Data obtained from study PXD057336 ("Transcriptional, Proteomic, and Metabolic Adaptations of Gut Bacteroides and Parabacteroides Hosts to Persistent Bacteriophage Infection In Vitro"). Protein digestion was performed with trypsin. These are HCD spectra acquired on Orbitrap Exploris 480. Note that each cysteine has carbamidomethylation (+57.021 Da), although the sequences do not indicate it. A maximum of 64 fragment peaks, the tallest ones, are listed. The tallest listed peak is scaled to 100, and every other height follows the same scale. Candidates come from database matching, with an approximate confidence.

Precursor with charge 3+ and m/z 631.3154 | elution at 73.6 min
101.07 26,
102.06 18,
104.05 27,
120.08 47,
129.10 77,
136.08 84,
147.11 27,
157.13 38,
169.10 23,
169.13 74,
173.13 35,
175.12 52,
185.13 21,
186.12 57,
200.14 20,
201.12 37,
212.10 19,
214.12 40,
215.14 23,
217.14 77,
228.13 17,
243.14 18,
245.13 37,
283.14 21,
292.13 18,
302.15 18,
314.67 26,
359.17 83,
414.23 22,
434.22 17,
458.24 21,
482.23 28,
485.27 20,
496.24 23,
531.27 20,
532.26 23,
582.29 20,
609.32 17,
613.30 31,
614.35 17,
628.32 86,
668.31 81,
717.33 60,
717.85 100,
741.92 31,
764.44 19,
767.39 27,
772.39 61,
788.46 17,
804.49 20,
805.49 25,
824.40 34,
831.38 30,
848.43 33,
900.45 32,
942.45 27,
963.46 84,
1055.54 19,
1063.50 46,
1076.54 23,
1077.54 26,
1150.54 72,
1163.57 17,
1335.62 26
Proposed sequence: LMNVVGDSIDGMKELDR 0.99
Molecular formula: C78H134N22O28S2 | Precursor error: +3.4 ppm | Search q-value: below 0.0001 | Source protein: ATP synthase subunit beta (atpD, A0A412XRD9) | Organism: Bacteroides intestinalis | Observed mass: 1890.924 Da | Order not fixed by the main ion series: L1-M2, G6-D7, G11-D16
Peak assignments:
immonium E	102.06
immonium M	104.05
y_1	175.12
a_2	217.14
b_2	245.13
b_3	359.17
b_4	458.24
y_8^2	482.23
y_10^2	582.29
y_12^2	668.31
y_13^2	717.85
y_14^2	767.39
y_15^2	824.40
y_7	848.43
y_8	963.46
y_9	1076.54
y_9+i	1077.54
y_10	1163.57
y_12	1335.62
Probable second peptide in the scan: ISYQYIFSDK, charge 2, m/z 632.32; its peaks: y_1 147.11, b_2 201.12, y_4 496.24, y_5 609.32, y_6 772.39, y_7 900.45, y_8 1063.50, y_9 1150.54